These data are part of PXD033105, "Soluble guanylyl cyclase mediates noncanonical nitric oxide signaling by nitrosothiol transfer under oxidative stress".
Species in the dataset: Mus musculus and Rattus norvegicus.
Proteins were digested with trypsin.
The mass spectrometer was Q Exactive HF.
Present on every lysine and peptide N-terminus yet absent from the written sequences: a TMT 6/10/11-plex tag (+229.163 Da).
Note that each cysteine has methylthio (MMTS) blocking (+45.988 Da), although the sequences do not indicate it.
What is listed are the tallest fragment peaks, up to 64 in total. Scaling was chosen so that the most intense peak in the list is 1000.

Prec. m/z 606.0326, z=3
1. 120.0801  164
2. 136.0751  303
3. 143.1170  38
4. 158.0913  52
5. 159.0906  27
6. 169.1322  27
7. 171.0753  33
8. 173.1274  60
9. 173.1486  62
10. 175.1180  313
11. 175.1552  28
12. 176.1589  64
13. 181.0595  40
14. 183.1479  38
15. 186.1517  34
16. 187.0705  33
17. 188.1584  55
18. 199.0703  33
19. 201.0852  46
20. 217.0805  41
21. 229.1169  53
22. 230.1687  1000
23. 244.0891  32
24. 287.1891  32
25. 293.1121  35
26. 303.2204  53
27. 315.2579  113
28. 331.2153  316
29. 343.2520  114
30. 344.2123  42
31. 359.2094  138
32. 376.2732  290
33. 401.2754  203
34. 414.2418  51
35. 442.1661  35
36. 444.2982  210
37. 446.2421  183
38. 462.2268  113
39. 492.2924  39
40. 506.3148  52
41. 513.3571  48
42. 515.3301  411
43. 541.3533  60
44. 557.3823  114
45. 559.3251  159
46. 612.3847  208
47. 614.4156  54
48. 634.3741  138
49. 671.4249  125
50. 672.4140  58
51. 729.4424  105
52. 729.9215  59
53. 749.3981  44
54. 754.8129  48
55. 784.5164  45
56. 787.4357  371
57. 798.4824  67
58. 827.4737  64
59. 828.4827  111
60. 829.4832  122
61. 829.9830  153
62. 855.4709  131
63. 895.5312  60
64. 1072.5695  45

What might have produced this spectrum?
  ESIIDVEGIVRK (confidence 99%)

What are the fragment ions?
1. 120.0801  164 ?
2. 136.0751  303 ?
3. 143.1170  38 ?
4. 158.0913  52 ?
5. 159.0906  27 ?
6. 169.1322  27 ?
7. 171.0753  33 ?
8. 173.1274  60 ?
9. 173.1486  62 ?
10. 175.1180  313 ?
11. 175.1552  28 ?
12. 176.1589  64 ?
13. 181.0595  40 ?
14. 183.1479  38 ?
15. 186.1517  34 ?
16. 187.0705  33 ?
17. 188.1584  55 ?
18. 199.0703  33 ?
19. 201.0852  46 ?
20. 217.0805  41 ?
21. 229.1169  53 ?
22. 230.1687  1000 cleaved tag
23. 244.0891  32 ?
24. 287.1891  32 ?
25. 293.1121  35 ?
26. 303.2204  53 ?
27. 315.2579  113 ?
28. 331.2153  316 a1
29. 343.2520  114 ?
30. 344.2123  42 ?
31. 359.2094  138 b1
32. 376.2732  290 y1
33. 401.2754  203 y5(2+)
34. 414.2418  51 ?
35. 442.1661  35 ?
36. 444.2982  210 ?
37. 446.2421  183 b2
38. 462.2268  113 ?
39. 492.2924  39 ?
40. 506.3148  52 ?
41. 513.3571  48 ?
42. 515.3301  411 y7(2+)
43. 541.3533  60 ?
44. 557.3823  114 ?
45. 559.3251  159 b3
46. 612.3847  208 ?
47. 614.4156  54 y3-NH3
48. 634.3741  138 ?
49. 671.4249  125 ?
50. 672.4140  58 b4
51. 729.4424  105 y11(2+)
52. 729.9215  59 ?
53. 749.3981  44 ?
54. 754.8129  48 ?
55. 784.5164  45 y5-NH3
56. 787.4357  371 b5
57. 798.4824  67 ?
58. 827.4737  64 ?
59. 828.4827  111 ?
60. 829.4832  122 ?
61. 829.9830  153 ?
62. 855.4709  131 ?
63. 895.5312  60 ?
64. 1072.5695  45 b8

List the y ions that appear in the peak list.
y1, y5, y7 and y11.